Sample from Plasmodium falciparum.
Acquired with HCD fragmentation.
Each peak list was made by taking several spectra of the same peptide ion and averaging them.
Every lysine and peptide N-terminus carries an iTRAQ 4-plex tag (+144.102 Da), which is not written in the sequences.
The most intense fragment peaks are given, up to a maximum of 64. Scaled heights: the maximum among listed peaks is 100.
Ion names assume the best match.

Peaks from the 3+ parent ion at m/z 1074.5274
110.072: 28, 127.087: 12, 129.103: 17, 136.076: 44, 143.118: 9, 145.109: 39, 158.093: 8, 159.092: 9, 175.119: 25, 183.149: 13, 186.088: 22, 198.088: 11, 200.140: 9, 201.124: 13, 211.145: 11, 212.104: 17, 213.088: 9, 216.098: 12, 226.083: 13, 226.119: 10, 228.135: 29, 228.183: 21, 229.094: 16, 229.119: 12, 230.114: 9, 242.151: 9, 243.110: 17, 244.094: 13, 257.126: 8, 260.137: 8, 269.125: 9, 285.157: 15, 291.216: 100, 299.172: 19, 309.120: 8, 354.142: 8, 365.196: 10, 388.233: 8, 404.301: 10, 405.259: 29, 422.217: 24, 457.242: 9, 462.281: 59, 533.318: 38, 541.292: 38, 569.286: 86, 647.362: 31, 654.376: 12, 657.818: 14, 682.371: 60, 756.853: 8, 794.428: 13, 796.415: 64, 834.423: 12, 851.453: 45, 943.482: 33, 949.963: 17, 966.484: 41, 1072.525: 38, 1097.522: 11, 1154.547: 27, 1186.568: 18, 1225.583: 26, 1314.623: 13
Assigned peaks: 291.216 -> y1, 405.259 -> y2, 462.281 -> y3, 533.318 -> y4, 647.362 -> y5, 794.428 -> y6, 851.453 -> y7, 365.196 -> b2, 422.217 -> b3, 569.286 -> b4, 682.371 -> b5, 796.415 -> b6, 943.482 -> b7, 1072.525 -> b8, 1186.568 -> b9, 1314.623 -> b10, 388.233 -> y2-NH3, 834.423 -> y7-NH3, 541.292 -> a4, 654.376 -> a5, 158.093 -> int NA-CO, 186.088 -> int NA, 198.088 -> int QS-H2O, 200.140 -> int IN-CO, 216.098 -> int QS, 226.083 -> int EN-H2O, 228.135 -> int IN, 242.151 -> int AVA, 243.110 -> int NQ, 244.094 -> int EN, 257.126 -> int QQ, 285.157 -> int NAV, 299.172 -> int AIN, 136.076 -> Y immonium, 145.109 -> cleaved tag
Interpretation: GYGFINFENQQSAINAVAGMNGFNAGNK (99%)
Intensity explained: 70%
Bond coverage: 16 of 27
Residues the ladder does not order: G1-Y2, Q11-N21